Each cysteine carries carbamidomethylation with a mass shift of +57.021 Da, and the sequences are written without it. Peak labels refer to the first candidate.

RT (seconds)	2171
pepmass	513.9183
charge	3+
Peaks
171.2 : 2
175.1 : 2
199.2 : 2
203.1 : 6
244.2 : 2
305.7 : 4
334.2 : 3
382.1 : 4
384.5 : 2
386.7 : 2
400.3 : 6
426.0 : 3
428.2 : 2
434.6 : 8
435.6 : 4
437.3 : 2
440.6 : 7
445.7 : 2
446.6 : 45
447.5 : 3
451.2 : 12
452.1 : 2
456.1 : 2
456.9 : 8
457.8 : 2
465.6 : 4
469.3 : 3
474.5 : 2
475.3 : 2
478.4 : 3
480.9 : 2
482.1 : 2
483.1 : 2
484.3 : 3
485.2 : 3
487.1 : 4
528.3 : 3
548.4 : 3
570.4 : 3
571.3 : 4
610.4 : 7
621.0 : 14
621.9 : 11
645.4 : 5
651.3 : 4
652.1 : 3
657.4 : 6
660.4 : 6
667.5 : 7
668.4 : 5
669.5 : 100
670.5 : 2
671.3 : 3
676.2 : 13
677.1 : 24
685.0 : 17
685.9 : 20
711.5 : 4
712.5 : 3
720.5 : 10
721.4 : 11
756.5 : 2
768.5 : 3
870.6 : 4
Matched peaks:
175.1	a2
203.1	b2
334.2	y7^2+
400.3	y4
446.6	y13^3+
456.9	b9-18^2+
610.4	y6
621.0	y12^2+
667.5	y7
669.5	y13^2+
671.3	b6
768.5	y8
Putative peptide: SDPYHATTGPLSPS[Dehydrated]K (low, 55%); else SDPYHATTGPLS[Dehydrated]PSK (very low, 35%)

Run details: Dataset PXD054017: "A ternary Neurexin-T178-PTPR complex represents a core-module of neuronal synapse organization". The study's record names Mus musculus and Rattus norvegicus. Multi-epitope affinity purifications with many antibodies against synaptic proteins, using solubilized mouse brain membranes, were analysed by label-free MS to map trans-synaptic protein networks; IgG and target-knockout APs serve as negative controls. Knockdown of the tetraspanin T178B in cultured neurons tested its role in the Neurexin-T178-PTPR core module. Sample details: material: brain membrane fraction; treatment: affinity purification with anti-NXPH3; method: Orbitrap Elite, CID top10. The protease used was trypsin. Fragmentation method: CID. MS2 resolution: low (0.5 m/z tolerance).